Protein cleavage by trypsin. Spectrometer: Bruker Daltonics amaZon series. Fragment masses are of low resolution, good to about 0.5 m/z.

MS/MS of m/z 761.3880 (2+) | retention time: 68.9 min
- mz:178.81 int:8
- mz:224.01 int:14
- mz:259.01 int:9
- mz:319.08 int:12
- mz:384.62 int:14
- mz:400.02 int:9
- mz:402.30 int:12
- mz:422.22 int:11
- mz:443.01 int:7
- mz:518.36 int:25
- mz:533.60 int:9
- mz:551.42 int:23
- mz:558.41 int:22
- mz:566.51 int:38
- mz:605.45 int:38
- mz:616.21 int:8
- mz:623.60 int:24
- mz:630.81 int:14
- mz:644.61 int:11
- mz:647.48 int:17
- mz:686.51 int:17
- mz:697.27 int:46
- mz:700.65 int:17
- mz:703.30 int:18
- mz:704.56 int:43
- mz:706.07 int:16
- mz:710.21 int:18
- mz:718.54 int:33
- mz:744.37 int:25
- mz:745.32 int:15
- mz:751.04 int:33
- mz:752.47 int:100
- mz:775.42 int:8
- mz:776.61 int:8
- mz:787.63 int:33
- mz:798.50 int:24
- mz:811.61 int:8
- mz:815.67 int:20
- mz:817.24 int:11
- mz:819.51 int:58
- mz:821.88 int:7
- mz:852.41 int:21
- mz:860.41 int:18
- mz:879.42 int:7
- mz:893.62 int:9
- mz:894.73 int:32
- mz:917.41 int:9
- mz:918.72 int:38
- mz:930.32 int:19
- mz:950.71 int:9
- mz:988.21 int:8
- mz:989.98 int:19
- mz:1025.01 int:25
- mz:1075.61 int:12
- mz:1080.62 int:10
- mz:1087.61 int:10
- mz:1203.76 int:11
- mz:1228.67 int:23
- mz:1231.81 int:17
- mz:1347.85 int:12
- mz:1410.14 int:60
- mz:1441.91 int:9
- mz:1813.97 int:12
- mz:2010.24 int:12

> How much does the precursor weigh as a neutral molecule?
The neutral mass is 1520.761 Da, from (m/z − 1.00728) × 2.

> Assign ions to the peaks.
319.08 [y3 +GSR] | 518.36 [y5 +AQ] | 605.45 [y6 +S] | 819.51 [y8 +IT] | 623.60 [y12++] | 533.60 [b4] | 703.30 [b6 +GI] | 917.41 [b8 +IT] | 1075.61 [b10 +SA] | 1203.76 [b11 +Q] | 1347.85 [b13 +GS] | 1228.67 [y12-NH3] | 686.51 [b6-NH3] | 798.50 [b7-H2O] | 752.47 [prec-H2O++]

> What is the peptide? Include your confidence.
LYQQGIITSAQGSR [0.99]

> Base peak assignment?
You are looking at prec-H2O++ at m/z 752.47, which corresponds to the whole peptide after loss of water.